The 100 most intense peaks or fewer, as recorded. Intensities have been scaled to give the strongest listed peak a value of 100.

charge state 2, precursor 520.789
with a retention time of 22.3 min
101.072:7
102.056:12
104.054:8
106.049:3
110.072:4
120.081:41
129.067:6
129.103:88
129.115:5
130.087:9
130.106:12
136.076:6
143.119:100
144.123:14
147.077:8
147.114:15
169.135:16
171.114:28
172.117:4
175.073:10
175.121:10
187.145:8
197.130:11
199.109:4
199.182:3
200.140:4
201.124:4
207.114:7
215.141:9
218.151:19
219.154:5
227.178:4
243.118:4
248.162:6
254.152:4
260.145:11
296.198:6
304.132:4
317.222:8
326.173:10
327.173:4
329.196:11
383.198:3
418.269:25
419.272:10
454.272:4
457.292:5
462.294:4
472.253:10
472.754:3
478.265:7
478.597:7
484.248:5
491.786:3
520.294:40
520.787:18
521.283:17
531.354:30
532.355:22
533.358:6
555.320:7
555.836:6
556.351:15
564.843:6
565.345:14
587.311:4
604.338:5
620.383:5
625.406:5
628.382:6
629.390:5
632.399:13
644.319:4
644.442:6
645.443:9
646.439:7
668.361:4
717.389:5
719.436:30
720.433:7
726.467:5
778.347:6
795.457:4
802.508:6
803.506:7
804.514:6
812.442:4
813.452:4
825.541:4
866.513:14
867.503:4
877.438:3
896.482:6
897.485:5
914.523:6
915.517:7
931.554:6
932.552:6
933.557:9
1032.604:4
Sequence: SSFSGLTLTK
Estimated confidence: 99%
Formula: C46H77N11O16; Bond coverage: 6 of 9; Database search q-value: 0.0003; Stretches of unproven order: G5-L6, T7-L8
Peak labels: 120.08: F immonium, 129.10: y1-H2O+, 130.09: y1-NH3+, 130.11: y1-H2O+ isotope, 147.08: a2+, 147.11: y1+, 175.07: b2+, 248.16: y2+, 304.13: b3-H2O+, 462.29: y4+, 520.79: precursor++, 632.40: y6+, 719.44: y7+, 720.43: y7+ isotope, 866.51: y8+
Probable second peptide in the scan: AVMKPVEGTILTVAK, 3+, precursor 519.64. Ions: 171.11: b2+, 218.15: y2+, 317.22: y3+, 418.27: y4+, 531.35: y5+, 644.44: y6+, 802.51: y8+, 812.44: b8+, 931.55: y9+

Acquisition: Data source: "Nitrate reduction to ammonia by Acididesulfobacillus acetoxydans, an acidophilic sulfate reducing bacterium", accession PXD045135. The sample was prepared from Acididesulfobacillus acetoxydans. Experimental condition: strain: DSM 29876; material: cells; medium: anoxic basal medium with glycerol and yeast extract; time: mid-exponential phase; treatment: nitrate as electron acceptor (20 mM nitrate). Proteins were subjected to digestion with trypsin. Acquired on Orbitrap Exploris 480 with HCD.